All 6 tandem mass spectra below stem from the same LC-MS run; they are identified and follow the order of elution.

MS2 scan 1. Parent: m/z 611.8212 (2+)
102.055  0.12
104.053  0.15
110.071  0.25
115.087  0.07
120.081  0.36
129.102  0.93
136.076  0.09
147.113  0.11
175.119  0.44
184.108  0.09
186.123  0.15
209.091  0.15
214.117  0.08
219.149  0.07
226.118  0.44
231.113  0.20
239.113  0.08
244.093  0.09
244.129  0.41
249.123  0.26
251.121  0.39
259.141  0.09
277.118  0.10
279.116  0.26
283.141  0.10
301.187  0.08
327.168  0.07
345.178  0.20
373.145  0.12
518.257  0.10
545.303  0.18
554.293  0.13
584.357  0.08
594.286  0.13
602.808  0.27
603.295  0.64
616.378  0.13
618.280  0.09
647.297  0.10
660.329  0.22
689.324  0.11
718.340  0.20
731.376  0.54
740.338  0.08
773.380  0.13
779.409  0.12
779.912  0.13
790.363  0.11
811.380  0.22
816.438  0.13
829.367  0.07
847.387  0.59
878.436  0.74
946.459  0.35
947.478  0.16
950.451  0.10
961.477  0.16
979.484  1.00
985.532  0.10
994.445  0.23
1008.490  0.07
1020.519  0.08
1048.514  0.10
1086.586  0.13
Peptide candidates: {"AALRAEGFMTR": "99%"}
Modified residues: none
Backbone bonds with an ion: 5 of 10
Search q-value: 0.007
Fragment annotation: 175.119 (y1+); 120.081 (immonium F); 602.808 (parent-H2O++); 811.380 (y7+); 947.478 (b9+); 104.053 (immonium M); 816.438 (b8+); 102.055 (immonium E); 950.451 (y8-NH3+); 1048.514 (b10+); 259.141 (y2-NH3+); 740.338 (y6+); 115.087 (a2+)
Probable co-eluting peptide: DKTFADELQR (2+, m/z 611.80): 244.129 (b2+); 345.178 (b3+); 545.303 (y4+); 660.329 (y5+); 878.436 (y7+); 979.484 (y8+)

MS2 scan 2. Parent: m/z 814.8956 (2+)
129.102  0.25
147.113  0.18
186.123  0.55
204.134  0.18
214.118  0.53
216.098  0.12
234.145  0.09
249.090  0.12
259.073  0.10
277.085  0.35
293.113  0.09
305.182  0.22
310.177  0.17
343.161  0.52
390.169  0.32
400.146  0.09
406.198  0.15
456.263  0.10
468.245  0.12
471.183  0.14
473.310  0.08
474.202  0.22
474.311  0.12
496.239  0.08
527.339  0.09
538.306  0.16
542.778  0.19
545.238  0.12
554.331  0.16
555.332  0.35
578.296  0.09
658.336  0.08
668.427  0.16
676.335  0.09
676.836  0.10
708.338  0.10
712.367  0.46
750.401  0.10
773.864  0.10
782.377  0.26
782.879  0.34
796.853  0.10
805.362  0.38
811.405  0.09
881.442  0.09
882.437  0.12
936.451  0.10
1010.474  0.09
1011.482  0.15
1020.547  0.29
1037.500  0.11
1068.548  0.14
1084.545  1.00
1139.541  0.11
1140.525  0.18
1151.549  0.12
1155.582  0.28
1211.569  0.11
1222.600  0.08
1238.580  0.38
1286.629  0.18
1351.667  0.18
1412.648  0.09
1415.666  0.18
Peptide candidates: {"NVEMAPTEVVQM(ox)HK": "90%"}
Modified residues: oxidation on M12
Backbone bonds with an ion: 6 of 13
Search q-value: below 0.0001
Fragment annotation: 1084.545 (y9+); 186.123 (a2+); 214.118 (b2+); 343.161 (b3+); 1020.547 (y9-CH4SO+); 1155.582 (y10+); 129.102 (y1-H2O+); 474.202 (b4+); 542.778 (y9++); 1286.629 (y11+); 147.113 (y1+); 1415.666 (y12+); 545.238 (b5+); 708.338 (y12++); 676.836 (y12-CH4SO++ M+1); 676.335 (y12-CH4SO++); 578.296 (y10++); 658.336 (y5+)
Probable co-eluting peptide: M(ox)EISNTSHPFYTGK (2+, m/z 814.37): 204.134 (y2+); 277.085 (b2+); 305.182 (y3+); 390.169 (b3+); 468.245 (y4+); 712.367 (y6+); 1037.500 (y9+); 1151.549 (y10+); 1238.580 (y11+); 1351.667 (y12+)

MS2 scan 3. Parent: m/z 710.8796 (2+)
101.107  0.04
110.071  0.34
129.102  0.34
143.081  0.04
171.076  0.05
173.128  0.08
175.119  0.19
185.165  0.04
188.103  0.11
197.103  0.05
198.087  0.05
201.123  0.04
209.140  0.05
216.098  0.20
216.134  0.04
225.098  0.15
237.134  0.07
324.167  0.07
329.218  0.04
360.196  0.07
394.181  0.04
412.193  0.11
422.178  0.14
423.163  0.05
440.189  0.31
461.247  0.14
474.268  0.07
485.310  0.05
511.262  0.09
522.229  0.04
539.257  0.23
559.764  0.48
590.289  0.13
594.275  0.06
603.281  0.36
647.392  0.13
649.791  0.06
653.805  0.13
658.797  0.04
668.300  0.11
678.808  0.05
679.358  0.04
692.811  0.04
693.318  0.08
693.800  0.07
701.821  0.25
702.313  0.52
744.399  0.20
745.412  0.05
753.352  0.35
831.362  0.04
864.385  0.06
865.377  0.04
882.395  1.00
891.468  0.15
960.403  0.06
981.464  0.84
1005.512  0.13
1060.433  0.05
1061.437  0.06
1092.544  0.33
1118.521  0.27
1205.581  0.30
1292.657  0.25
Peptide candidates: {"KSISNFGNVGLER": "90%"}
Modified residues: none
Backbone bonds with an ion: 8 of 12
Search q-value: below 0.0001
Fragment annotation: 1092.544 (y10+); 1292.657 (y12+); 744.399 (y7+); 175.119 (y1+); 891.468 (y8+); 1005.512 (y9+); 474.268 (y4+); 216.134 (b2+); 101.107 (a1+); 329.218 (b3+)

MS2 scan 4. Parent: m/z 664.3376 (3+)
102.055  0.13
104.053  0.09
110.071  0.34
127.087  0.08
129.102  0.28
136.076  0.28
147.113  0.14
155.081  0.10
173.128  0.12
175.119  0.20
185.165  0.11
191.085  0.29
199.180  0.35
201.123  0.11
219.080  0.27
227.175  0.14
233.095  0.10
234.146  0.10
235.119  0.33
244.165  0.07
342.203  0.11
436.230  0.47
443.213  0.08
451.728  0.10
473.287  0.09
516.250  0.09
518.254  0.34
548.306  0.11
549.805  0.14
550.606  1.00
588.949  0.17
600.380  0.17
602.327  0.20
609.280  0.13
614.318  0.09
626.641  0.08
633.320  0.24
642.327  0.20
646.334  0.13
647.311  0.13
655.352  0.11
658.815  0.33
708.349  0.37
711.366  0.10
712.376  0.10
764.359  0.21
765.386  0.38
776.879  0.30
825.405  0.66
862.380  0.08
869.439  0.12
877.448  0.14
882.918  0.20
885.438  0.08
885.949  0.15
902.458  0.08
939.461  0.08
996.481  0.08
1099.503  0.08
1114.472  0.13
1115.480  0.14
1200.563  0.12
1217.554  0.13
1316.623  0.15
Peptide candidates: {"ILDPHVVGEEHYEVAQR": "99%"}
Modified residues: none
Backbone bonds with an ion: 13 of 16
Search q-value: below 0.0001
Fragment annotation: 550.606 (y14+++); 825.405 (y14++); 765.386 (y6+); 708.349 (y12++); 199.180 (a2+); 110.071 (immonium H); 658.815 (y11++); 235.119 (internal-PH); 776.879 (y13++); 136.076 (immonium Y); 882.918 (y15++); 175.119 (y1+); 602.327 (y5+); 588.949 (y15+++); 1316.623 (y11+); 227.175 (b2+); 1217.554 (y10+); 102.055 (immonium E); 609.280 (y10++); 342.203 (b3+); 451.728 (y7++); 473.287 (y4+); 516.250 (y8++); 626.641 (y16+++); 443.213 (y7-NH3++); 939.461 (y16++)
Probable co-eluting peptide: EKENINEEELMSEAAQK (3+, m/z 664.64): 147.113 (y1+); 614.318 (b5+); 633.320 (y6+); 764.359 (y7+); 877.448 (y8+); 1115.480 (b9+)

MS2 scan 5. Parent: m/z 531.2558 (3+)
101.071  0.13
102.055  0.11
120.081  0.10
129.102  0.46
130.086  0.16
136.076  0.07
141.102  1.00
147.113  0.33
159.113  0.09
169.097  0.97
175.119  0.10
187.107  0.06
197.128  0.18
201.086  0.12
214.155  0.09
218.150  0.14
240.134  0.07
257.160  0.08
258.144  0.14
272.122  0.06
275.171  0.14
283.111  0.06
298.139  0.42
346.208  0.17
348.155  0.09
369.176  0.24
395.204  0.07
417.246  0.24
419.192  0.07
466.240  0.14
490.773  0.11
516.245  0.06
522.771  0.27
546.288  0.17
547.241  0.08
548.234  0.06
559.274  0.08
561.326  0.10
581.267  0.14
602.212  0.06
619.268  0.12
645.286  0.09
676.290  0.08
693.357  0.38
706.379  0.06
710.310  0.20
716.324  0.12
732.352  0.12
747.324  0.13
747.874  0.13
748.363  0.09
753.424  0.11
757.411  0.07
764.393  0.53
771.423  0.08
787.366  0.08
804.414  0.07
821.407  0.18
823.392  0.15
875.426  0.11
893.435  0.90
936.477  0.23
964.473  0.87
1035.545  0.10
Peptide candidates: {"AMREMILAEDAEGR": "90%"}
Modified residues: none
Backbone bonds with an ion: 6 of 13
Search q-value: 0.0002
Fragment annotation: 747.324 (y7+); 619.268 (b5+); 732.352 (b6+); 102.055 (immonium E); 175.119 (y1+); 676.290 (y6+); 547.241 (y5+)
Probable co-eluting peptide: VSEDKVLIEDAGYR (3+, m/z 531.94): 187.107 (b2+); 395.204 (y3+); 466.240 (y4+); 559.274 (b5+); 581.267 (y5+); 710.310 (y6+); 771.423 (b7+); 823.392 (y7+); 936.477 (y8+); 1035.545 (y9+)

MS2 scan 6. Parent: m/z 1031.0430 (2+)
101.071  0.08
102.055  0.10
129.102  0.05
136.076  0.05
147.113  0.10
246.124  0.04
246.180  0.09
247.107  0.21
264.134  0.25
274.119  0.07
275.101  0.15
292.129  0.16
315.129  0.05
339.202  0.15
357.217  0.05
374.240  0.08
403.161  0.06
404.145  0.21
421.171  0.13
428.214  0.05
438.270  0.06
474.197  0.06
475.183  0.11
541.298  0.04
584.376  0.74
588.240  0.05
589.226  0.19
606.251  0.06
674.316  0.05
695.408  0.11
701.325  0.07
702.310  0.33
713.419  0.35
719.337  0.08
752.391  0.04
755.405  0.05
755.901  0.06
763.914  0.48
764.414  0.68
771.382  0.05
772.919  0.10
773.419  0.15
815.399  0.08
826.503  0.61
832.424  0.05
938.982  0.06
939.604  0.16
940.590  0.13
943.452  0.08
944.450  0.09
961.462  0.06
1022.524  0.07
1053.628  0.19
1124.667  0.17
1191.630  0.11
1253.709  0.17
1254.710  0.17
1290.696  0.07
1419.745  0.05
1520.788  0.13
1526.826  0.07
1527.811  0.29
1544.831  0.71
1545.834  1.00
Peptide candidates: {"IAAGEVTEVNAMTRPFLNK": "90%"}
Modified residues: none
Backbone bonds with an ion: 7 of 18
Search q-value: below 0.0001
Fragment annotation: 1520.788 (y13+); 1191.630 (y10+); 102.055 (immonium E); 147.113 (y1+); 374.240 (y3+); 1290.696 (y11+); 1022.524 (parent-NH3++); 938.982 (y17++); 1419.745 (y12+); 129.102 (y1-H2O+); 357.217 (y3-NH3+); 771.382 (b8+); 752.391 (y13-NH3++); 541.298 (b6+)

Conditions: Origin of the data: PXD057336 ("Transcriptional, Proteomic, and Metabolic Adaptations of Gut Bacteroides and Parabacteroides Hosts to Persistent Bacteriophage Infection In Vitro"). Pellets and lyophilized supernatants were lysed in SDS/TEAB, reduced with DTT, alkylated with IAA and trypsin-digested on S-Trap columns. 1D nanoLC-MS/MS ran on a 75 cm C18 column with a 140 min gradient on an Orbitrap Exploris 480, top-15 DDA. The enzyme used for digestion was trypsin. These are HCD spectra acquired on Orbitrap Exploris 480.